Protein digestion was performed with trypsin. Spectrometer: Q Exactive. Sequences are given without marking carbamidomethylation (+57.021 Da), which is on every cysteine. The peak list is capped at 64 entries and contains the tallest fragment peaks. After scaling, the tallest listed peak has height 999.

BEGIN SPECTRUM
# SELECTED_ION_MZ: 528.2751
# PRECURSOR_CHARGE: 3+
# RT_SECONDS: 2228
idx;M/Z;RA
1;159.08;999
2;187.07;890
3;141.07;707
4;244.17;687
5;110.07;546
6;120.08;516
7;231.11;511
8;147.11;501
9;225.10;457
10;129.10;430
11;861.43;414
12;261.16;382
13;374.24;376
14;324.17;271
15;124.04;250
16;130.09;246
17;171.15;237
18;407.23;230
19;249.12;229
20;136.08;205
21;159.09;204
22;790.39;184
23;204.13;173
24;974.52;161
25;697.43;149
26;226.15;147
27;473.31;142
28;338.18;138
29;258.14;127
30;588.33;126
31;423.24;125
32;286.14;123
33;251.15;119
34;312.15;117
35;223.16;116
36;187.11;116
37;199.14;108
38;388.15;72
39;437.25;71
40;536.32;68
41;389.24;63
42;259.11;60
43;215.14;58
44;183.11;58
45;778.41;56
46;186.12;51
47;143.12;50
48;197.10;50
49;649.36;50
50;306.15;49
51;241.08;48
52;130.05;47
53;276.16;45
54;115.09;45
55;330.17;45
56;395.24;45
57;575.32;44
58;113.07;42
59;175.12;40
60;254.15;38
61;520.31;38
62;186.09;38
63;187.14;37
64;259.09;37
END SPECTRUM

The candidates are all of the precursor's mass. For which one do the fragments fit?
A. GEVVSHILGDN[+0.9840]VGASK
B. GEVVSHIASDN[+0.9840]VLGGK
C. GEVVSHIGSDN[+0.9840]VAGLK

B

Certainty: 0.99
Fragment assignments:
  110.07 imm. H
  129.10 y1-H2O
  130.09 y1-NH3
  147.11 y1
  159.08 a2
  171.15 int(VV-CO)
  186.12 y2-H2O
  187.07 b2
  187.11 y2-NH3
  197.10 int(SH-CO)
  199.14 int(VV)
  204.13 y2
  223.16 int(HI-CO)
  225.10 int(SH)
  251.15 int(HI)
  258.14 a3
  261.16 y3
  286.14 b3
  306.15 int(VSH-H2O)
  324.17 int(VSH)
  338.18 int(SHI)
  374.24 y4
  423.24 int(VVSH)
  437.25 int(VSHI)
  473.31 y5
  588.33 y6
  790.39 y8
  861.43 y9
  974.52 y10